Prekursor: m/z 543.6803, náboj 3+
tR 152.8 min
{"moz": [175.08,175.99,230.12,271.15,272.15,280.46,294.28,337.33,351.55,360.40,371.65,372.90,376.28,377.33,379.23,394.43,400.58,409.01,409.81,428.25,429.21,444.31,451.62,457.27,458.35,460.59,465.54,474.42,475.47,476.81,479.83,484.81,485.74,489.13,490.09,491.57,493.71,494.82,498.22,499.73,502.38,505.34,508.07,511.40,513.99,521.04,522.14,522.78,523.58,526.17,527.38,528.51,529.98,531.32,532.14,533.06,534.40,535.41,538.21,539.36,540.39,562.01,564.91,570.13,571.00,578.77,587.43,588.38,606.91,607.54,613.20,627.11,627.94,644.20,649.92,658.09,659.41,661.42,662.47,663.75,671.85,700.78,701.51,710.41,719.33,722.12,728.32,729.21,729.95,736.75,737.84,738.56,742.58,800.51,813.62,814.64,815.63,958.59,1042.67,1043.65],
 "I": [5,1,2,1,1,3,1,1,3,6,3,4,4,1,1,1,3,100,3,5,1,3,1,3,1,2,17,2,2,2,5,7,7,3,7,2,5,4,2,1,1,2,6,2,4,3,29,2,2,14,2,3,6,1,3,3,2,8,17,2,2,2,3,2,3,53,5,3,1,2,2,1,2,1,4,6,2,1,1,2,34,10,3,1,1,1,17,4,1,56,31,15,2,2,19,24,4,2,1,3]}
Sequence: [+229.1629]-K[+229.1629]NDLIIWIR (99%)
PTMs: a TMT 6/10/11-plex tag on the N-terminus and a TMT 6/10/11-plex tag on K1
Molecular formula: C71[13C]8H131N17[15N]2O17
Monoisotopic mass: 1628.0179 Da
Mass error: +0.7 ppm
Explained intensity: 43%
Cleavages seen: 6 of 8
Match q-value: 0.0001
Organism: Homo sapiens
Measured neutral mass: 1628.019 Da
Fragment assignments:
- 175.08: y1
- 409.01: b3++
- 465.54: b4++
- 474.42: y3
- 522.14: b5++ or y8++
- 578.77: b6++
- 671.85: b7++
- 700.78: y5
- 701.51: b2
- 728.32: b8++
- 813.62: y6

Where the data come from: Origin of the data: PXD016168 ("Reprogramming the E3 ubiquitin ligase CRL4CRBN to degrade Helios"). The sample comes from Homo sapiens. Enzyme: trypsin. Instrument used: Orbitrap Fusion Lumos. Fragmentation used: CID. Low-resolution MS/MS; allow 0.5 m/z on fragment masses.